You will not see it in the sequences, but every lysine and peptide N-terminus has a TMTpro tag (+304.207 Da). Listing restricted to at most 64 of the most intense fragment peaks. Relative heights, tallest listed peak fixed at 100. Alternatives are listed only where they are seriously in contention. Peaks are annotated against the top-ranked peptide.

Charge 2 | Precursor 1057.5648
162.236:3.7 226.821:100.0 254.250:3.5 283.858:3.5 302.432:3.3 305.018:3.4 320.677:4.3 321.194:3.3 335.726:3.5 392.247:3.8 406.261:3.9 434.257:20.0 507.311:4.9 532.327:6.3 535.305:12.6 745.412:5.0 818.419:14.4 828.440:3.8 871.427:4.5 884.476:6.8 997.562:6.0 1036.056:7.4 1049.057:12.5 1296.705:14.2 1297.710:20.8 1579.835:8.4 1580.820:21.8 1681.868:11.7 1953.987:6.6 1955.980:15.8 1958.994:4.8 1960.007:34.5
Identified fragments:
ion	m/z
y11+i	1297.710
b1	434.257
b5	818.419
y11	1296.705
b2	535.305
parent-17^2	1049.057
y14	1579.835
y7	884.476
y4	532.327
y8	997.562
a2	507.311
a1	406.261
Candidate sequences:
#1 ETPADAEVISHQLMLR, probability 0.90
Share of listed intensity explained: 34%; Stretches of unproven order: P3-D5, A6-V8, S10-Q12, L13-R16

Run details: Protein cleavage by trypsin. The instrument in this experiment was Orbitrap Fusion Lumos.